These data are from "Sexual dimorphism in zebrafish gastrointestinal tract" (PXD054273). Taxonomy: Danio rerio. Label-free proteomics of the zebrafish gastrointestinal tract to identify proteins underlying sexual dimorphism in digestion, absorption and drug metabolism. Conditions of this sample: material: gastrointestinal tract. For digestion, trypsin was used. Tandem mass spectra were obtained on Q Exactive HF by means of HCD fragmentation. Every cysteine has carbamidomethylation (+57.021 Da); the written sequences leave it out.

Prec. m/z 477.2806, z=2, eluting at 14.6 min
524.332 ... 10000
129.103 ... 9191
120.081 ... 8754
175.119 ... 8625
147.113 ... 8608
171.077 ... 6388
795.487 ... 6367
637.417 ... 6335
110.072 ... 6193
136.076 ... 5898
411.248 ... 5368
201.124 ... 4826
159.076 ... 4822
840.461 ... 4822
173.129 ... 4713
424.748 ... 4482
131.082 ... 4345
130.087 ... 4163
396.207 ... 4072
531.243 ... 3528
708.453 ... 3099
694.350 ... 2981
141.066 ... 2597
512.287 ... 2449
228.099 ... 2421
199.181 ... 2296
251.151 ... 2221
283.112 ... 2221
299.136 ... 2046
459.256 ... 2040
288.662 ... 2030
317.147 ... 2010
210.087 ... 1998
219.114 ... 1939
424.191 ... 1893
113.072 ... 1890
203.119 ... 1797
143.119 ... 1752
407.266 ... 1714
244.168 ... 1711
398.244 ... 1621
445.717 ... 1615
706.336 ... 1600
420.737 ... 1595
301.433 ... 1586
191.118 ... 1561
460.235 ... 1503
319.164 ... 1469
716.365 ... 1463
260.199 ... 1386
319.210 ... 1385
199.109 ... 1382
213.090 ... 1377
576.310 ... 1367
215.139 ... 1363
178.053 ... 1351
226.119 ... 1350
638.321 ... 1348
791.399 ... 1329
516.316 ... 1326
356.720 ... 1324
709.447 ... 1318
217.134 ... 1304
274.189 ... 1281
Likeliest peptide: GTSAILHVR
How sure: 99%
Competing matches: n/a
Molecular formula: C41H72N14O12 | Monoisotopic mass: 952.5454 Da | Mass error: +1.3 ppm | Share of listed intensity explained: 34% | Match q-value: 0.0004 | Protein match: Integrin alpha-5 precursor (itga5, Q5I2A9) | Taxon: Danio rerio
Assigned peaks:
524.332	y4
175.119	y1
795.487	y7
637.417	y5
110.072	imm. H
411.248	y3
159.076	b2
131.082	a2
708.453	y6
141.066	b2-H2O
228.099	b3-H2O
299.136	b4-H2O
317.147	b4
398.244	y7(2+)
319.210	y5(2+)
274.189	y2